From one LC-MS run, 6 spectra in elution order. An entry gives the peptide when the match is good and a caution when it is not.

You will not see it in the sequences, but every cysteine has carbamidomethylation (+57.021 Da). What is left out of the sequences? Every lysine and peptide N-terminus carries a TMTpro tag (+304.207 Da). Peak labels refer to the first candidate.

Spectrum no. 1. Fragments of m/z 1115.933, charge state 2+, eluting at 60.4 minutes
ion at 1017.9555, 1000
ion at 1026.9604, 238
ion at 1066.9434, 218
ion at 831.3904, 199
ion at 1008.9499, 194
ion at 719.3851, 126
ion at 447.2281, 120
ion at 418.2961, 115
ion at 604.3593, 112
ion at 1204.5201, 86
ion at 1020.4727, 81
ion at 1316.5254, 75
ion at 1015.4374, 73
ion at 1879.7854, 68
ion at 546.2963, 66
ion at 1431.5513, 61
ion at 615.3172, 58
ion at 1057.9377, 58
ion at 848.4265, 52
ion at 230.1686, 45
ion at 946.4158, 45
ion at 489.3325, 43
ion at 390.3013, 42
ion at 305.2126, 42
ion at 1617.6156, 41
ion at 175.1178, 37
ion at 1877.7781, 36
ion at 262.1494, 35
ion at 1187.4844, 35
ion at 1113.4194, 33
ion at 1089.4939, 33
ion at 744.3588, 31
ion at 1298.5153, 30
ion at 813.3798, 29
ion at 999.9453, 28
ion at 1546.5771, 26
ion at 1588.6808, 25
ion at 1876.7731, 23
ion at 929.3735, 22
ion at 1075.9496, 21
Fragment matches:
  175.1178 y1 +R
  262.1494 y2 +S
  447.2281 y4 +GQ
  546.2963 y5 +V
  929.3735 y8 +SES(+79.97)
  418.2961 b1 +L
  489.3325 b2 +A
  604.3593 b3 +D
  719.3851 b4 +D
  848.4265 b5 +E
  1020.4727 b7 +GD
  615.3172 y6-H3PO4
  744.3588 y7-H3PO4
  831.3904 y8-H3PO4
  946.4158 y9-H3PO4
  1113.4194 y10-H3PO4
  1089.4939 b8-H3PO4
  1204.5201 b9-H3PO4
  390.3013 a1
  1066.9434 prec-H3PO4++
  305.2126 intact tag
Possible sequences:
1) LADDEGDS(+79.97)DSES(+79.97)VGQSR (probable, 95%)

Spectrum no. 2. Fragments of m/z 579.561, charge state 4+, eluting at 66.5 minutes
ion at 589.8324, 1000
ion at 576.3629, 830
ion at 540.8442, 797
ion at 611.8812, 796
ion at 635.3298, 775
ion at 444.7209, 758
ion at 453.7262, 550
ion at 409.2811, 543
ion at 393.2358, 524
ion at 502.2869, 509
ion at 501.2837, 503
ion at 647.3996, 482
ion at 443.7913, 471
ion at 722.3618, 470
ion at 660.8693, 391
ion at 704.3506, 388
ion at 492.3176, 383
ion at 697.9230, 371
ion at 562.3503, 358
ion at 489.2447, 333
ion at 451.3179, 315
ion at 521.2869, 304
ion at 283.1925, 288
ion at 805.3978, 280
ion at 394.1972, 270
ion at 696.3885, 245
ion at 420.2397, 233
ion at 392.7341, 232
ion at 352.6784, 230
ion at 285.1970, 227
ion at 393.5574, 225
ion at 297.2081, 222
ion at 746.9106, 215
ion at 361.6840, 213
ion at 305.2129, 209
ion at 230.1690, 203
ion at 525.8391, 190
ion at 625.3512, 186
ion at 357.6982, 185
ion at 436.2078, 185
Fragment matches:
  409.2811 y4++
  589.8324 y7++ +PPS(+79.97)
  393.5574 y7+++
  625.3512 y8++ +A
  660.8693 y9++ +A
  696.3885 y10++ +A
  746.9106 y11++ +T
  420.2397 b1 +D
  521.2869 b2 +T
  635.3298 b3 +N
  722.3618 b4 +S
  443.7913 y5-H3PO4++
  492.3176 y6-H3PO4++
  540.8442 y7-H3PO4++
  576.3629 y8-H3PO4++
  611.8812 y9-H3PO4++
  647.3996 y10-H3PO4++
  697.9230 y11-H3PO4++
  704.3506 b4-H2O
  805.3978 b5-H2O
  305.2129 intact tag
Possible sequences:
1) DTNSTTAAAPPS(+79.97)PLKR (confident, 98%)

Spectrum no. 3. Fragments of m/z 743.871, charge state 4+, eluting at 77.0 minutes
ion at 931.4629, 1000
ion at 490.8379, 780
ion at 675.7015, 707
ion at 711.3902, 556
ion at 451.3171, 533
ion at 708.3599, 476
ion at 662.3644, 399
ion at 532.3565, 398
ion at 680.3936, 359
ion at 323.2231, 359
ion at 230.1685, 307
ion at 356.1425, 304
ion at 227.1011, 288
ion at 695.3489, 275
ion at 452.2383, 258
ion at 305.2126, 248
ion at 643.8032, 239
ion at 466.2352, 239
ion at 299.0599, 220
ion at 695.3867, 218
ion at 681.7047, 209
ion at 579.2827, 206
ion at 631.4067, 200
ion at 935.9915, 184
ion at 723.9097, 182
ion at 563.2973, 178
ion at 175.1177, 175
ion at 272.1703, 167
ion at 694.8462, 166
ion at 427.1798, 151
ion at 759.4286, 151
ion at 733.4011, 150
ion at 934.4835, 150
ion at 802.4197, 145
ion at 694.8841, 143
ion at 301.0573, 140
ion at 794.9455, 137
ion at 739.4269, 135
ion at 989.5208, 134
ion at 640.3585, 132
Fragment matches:
  451.3171 y1 +K
  490.8379 y3++ +PK
  680.3936 y6++ +PTT(+79.97)
  723.9097 y7++ +S
  759.4286 y8++ +A
  794.9455 y9++ +A
  563.2973 b2 +EE
  662.3644 b3 +V
  733.4011 b4 +A
  532.3565 y4-H3PO4++
  631.4067 y6-H3PO4++
  802.4197 b5-H3PO4
  931.4629 b6-H3PO4
  227.1011 internal-EP
  356.1425 internal-EPE
  427.1798 internal-PEEA
  305.2126 intact tag
Possible sequences:
1) EEVAS(+79.97)EPEEAASPTT(+79.97)PKK (probable, 95%)

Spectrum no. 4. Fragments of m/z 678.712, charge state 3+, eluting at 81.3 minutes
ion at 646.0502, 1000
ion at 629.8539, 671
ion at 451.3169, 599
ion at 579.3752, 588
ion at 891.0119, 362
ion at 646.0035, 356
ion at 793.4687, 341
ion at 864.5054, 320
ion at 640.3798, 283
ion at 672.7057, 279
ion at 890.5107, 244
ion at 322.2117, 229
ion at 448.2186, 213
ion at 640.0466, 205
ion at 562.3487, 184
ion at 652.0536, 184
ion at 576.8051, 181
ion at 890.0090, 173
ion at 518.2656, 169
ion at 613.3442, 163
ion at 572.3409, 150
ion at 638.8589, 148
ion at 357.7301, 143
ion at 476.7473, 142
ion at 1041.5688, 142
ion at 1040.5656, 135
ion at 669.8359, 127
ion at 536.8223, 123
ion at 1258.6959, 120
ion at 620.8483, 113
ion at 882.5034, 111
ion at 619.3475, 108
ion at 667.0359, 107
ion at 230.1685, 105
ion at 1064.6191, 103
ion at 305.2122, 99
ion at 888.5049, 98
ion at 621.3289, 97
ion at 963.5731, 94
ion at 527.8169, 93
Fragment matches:
  451.3169 y1 +K
  579.3752 y2 +Q
  793.4687 y4 +DV
  864.5054 y5 +A
  963.5731 y6 +V
  1064.6191 y7 +T
  621.3289 b9++
  562.3487 y2-NH3
  638.8589 y10-NH3++
  322.2117 b3-H3PO4++
  357.7301 b4-H3PO4++
  476.7473 b6-H2O++
  536.8223 b8-H3PO4++
  576.8051 b8-H2O++
  572.3409 b9-H3PO4++
  1258.6959 b10-H3PO4
  629.8539 b10-H3PO4++
  669.8359 b10-H2O++
  646.0502 prec-H3PO4+++
  672.7057 prec-H2O+++
  305.2122 intact tag
Possible sequences:
1) RLS(+79.97)AGTTVADVQK (probable, 95%)

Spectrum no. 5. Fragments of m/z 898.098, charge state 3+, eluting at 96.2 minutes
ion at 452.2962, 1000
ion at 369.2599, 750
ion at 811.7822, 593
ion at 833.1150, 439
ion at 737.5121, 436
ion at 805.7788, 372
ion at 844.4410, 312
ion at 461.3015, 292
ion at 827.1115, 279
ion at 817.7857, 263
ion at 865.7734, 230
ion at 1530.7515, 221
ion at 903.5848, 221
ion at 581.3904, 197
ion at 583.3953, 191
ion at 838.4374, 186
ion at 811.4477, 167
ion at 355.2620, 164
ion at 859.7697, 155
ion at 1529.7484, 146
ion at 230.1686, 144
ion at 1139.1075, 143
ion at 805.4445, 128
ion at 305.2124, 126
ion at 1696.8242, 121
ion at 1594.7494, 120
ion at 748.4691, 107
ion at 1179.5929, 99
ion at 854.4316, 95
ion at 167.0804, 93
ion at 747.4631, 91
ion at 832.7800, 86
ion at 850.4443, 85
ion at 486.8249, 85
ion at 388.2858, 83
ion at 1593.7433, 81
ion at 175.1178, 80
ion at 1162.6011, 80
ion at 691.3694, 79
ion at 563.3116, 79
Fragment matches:
  175.1178 y1 +R
  563.3116 y5
  691.3694 y6 +Q
  854.4316 y7 +Y
  737.5121 b1 +K
  369.2599 b1++
  1179.5929 y10-CH4SO
  1593.7433 y14-H3PO4
  903.5848 b3-H3PO4
  452.2962 b3-H3PO4++
  305.2124 intact tag
  1594.7494 y14-H3PO4 isotope
Possible sequences:
1) KPS(+79.97)PPSS(+79.97)LEM(+15.99)YQTLSSR (possible, 50%)
2) KPS(+79.97)PPS(+79.97)SLEM(+15.99)YQTLSSR (unlikely, 35%)
3) anything else (unlikely, 15%)

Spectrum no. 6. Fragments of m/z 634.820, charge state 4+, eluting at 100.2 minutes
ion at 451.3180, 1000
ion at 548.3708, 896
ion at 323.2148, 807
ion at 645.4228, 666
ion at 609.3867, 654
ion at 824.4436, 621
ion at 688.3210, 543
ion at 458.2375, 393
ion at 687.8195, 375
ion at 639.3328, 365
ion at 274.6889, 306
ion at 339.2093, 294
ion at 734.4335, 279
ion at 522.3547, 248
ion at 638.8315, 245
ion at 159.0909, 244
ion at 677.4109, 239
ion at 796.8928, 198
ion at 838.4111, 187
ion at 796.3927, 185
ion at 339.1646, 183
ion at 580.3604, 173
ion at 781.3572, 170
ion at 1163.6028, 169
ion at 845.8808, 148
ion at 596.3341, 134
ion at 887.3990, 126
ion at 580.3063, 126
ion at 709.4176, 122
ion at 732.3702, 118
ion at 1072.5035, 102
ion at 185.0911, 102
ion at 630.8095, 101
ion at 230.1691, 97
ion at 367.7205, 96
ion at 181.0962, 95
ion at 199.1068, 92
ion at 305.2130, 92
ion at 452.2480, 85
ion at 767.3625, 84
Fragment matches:
  451.3180 y1 +K
  548.3708 y2 +P
  274.6889 y2++
  645.4228 y3 +P
  323.2148 y3++
  639.3328 y8++
  687.8195 b8++
  638.8315 b8-H3PO4++
  796.3927 b10-H3PO4++
  181.0962 internal-TP-H2O
  199.1068 internal-TP
  159.0909 W immonium
  305.2130 intact tag
  688.3210 b8++ isotope
  796.8928 b10-H3PO4++ isotope
Possible sequences:
1) RFS(+79.97)VQEQDWETTPPK (probable, 95%)

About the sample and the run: Sample conditions: fraction: 1. Digestion of the proteins employed trypsin. Fragmented by HCD.